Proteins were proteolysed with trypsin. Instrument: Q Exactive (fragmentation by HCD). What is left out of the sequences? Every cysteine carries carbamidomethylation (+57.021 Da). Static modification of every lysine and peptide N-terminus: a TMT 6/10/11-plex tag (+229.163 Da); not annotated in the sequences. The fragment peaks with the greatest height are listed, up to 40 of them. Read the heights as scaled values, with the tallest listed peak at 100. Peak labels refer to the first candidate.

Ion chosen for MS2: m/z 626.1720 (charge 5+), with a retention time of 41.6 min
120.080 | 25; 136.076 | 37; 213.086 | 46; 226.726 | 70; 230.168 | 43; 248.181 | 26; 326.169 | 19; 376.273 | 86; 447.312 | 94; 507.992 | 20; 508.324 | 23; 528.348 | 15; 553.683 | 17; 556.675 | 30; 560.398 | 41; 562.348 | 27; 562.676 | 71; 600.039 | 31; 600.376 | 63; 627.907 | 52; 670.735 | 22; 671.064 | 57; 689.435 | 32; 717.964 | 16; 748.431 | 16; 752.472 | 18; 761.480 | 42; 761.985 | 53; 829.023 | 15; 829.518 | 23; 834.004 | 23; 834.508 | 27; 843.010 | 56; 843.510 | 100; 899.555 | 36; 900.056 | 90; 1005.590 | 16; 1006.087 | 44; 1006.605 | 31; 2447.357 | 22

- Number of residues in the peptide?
  Number of residues: 19.

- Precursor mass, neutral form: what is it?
  Result 3125.824 Da; calc: (m/z − 1.00728) × 5.

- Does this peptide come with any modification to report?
  No modifications to list.

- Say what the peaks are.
  376.273 is y1 +K, 447.312 is y2 +A, 560.398 is y3 +L, 689.435 is y4 +E, 717.964 is b6^2+, 761.480 is b7^2+ +S, 507.992 is b7^3+, 843.010 is b8^2+ +Y, 562.348 is b8^3+, 899.555 is b9^2+ +L, 600.039 is b9^3+, 1005.590 is b11^2+ +PD, 670.735 is b11^3+, 752.472 is b7-18^2+, 834.004 is b8-18^2+, 834.508 is b8-17^2+, 213.086 is PD internal, 326.169 is LPD internal, 120.080 is F immonium, 136.076 is Y immonium, 230.168 is intact tag, 508.324 is b7^3+ isotope, 600.376 is b9^3+ isotope, 761.985 is b7^2+ isotope, 843.510 is b8^2+ isotope

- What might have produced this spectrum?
  * KKFETLSYLPDLTDVELAK: 99%